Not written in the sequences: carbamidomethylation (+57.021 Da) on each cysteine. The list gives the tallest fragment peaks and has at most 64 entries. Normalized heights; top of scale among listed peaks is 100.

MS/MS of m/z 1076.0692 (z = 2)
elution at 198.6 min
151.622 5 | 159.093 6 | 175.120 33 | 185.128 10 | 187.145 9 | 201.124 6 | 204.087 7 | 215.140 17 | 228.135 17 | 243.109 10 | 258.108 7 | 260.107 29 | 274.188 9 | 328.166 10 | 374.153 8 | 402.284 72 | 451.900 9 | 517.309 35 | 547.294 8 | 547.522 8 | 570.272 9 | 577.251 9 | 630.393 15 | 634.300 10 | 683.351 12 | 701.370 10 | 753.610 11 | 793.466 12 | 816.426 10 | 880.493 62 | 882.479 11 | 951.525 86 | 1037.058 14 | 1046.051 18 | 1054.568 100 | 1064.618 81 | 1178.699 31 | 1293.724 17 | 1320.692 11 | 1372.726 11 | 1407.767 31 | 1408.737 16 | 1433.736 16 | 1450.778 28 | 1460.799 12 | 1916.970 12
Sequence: LTMQNLNDR(cit)LASYLDKVR (fairly confident, 90%)
Monoisotopic mass: 2150.1154 Da; Bonds covered: 11 of 17; Observed mass: 2150.124 Da
What each peak is: y1 = 175.120, internal-LA = 185.128, a2 = 187.145, b2 = 215.140, internal-NL = 228.135, internal-QN = 243.109, internal-MQ = 260.107, y2 = 274.188, b3-H2O = 328.166, internal-MQN = 374.153, y3 = 402.284, y4 = 517.309, b5-H2O = 570.272, y5 = 630.393, b6-H2O = 683.351, b6 = 701.370, y6 = 793.466, y7 = 880.493, y8 = 951.525, y9 = 1064.618, y12-NH3 = 1433.736, y12 = 1450.778

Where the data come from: The sample was taken from Homo sapiens. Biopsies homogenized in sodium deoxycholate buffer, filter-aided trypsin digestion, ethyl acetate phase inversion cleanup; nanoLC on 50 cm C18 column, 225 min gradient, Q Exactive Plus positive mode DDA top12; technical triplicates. Conditions of this sample: material: colon mucosa biopsy; clinical group: rheumatoid arthritis, gastrointestinal healthy; method: label-free LC-MS/MS, Q Exactive Plus, positive DDA. Digestion: trypsin. Peptides were fragmented with HCD.